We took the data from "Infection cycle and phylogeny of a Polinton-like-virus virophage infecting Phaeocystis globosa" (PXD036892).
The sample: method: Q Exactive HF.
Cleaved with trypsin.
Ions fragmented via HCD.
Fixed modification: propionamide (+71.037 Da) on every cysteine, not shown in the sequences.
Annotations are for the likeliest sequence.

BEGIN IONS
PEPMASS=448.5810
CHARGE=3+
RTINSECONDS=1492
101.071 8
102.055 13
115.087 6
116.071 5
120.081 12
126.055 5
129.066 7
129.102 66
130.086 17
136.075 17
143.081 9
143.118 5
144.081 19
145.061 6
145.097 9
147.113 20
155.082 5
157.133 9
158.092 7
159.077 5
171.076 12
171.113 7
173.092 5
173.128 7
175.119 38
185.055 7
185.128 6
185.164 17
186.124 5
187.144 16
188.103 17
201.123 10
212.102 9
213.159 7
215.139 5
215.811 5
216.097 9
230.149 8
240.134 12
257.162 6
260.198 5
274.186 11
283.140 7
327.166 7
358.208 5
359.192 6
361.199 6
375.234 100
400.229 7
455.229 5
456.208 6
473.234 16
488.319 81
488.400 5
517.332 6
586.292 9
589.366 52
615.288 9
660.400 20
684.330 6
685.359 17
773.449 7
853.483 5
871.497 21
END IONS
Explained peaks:
175.119 → y1 +R
274.186 → y2 +V
375.234 → y3 +T
488.319 → y4 +I
589.366 → y5 +T
660.400 → y6 +A
871.497 → y8 +PN
216.097 → b2 +NT
473.234 → b4 +KE
684.330 → b6 +PN
158.092 → y1-NH3
257.162 → y2-NH3
358.208 → y3-NH3
853.483 → y8-H2O
327.166 → b3-NH3
456.208 → b4-NH3
188.103 → a2
145.097 → int(AT-CO)
155.082 → int(AT-H2O)
173.092 → int(AT)
173.128 → int(TV-CO)
187.144 → int(TI-CO)
201.123 → int(TV)
212.102 → int(PN)
215.139 → int(TI)
230.149 → int(TK)
283.140 → int(PNA)
359.192 → int(TKE)
102.055 → immonium E
Rank 1: NTKEPNATITVR (prob. 0.99)
PTMs: none
Precursor mass error: +0.5 ppm
Share of listed intensity explained: 58%
Backbone bonds with an ion: 8 of 11
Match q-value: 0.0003
Stretches of unproven order: N1-T2, K3-E4, P5-N6